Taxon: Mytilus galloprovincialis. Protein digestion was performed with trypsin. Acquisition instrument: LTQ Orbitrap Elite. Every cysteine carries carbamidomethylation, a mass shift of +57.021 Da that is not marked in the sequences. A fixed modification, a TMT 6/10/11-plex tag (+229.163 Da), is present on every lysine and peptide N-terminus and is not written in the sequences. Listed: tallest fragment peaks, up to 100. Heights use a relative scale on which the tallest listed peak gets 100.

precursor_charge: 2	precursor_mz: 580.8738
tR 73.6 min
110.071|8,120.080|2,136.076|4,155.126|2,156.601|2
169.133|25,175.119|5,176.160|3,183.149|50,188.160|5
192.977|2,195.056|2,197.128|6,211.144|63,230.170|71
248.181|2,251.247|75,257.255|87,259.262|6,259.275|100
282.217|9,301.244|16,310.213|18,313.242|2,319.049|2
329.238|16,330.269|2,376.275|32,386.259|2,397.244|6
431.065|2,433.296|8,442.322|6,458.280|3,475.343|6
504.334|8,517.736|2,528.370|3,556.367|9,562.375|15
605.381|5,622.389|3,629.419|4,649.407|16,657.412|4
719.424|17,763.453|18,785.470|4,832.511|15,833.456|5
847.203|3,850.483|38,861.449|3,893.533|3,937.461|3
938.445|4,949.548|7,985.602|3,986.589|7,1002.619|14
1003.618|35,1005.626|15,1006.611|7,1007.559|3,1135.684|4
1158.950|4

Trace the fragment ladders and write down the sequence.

The precursor, m/z 580.8738 with charge state 2+, has neutral mass 1159.733 Da.

The y series goes from the C-terminus, and its starting value is water plus a proton (19.018):
y1 376.275: +357.257 = K(+229.16)
y2 433.296: +57.021 = G
y3 504.334: +71.038 = A
y4 605.381: +101.047 = T
y5 719.424: +114.043 = N
y6 832.511: +113.087 = L/I
Gap between the last y ion and the whole peptide (MH+): 328.23 = V with the terminal +229.16

Start at 1.007 (a proton) and follow the b series from the N-terminus:
b1 329.238: +328.231 = V with the terminal +229.16
b2 442.322: +113.084 = L/I
b3 556.367: +114.045 = N
b4 657.412: +101.045 = T
b? 785.470: +128.058 = a mass that would fit Q, or A + G
Spacing between the final b ion and MH+ minus water: 357.26 = K(+229.16)

VINTAGK is the matched peptide, and its calculated mass is 1159.733 Da. The masses do not tell L from I, so that choice is not read from the ladders.

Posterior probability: 0.99
Interpreted peaks: tag ion = 230.170, a1 = 301.244, b1 = 329.238, y1 = 376.275, y2 = 433.296, b2 = 442.322, y3 = 504.334, a3 = 528.370, b3 = 556.367, y4 = 605.381, a4 = 629.419, b4 = 657.412, y5 = 719.424, b6 = 785.470, y6 = 832.511